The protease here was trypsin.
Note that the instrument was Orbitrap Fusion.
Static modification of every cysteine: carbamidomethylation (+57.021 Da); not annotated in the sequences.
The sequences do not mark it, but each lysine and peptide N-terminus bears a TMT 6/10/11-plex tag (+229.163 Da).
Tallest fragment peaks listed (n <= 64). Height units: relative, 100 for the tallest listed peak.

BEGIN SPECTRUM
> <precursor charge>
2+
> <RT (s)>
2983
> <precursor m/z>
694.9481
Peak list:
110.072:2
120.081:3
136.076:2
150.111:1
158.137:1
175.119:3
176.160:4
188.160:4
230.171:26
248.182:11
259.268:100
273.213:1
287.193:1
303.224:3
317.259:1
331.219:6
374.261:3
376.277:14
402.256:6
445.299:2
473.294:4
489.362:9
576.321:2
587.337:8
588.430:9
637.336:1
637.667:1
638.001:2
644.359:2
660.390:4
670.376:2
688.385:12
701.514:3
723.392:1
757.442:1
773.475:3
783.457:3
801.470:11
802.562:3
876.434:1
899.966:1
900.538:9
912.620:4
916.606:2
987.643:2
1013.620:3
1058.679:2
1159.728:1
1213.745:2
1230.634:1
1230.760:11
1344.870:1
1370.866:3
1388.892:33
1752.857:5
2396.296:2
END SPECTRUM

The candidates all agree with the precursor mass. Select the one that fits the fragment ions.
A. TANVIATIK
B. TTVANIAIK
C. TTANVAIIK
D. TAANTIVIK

D.

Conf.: very high, 99%
Peaks accounted for:
376.28: y1
489.36: y2
588.43: y3
701.51: y4
802.56: y5
916.61: y6
987.64: y7
1058.68: y8
331.22: b1
402.26: b2
473.29: b3
587.34: b4
688.39: b5
801.47: b6
900.54: b7
1013.62: b8
670.38: b5-H2O
783.46: b6-H2O
303.22: a1
374.26: a2
445.30: a3
660.39: a5
773.48: a6
1388.89: prec
230.17: intact tag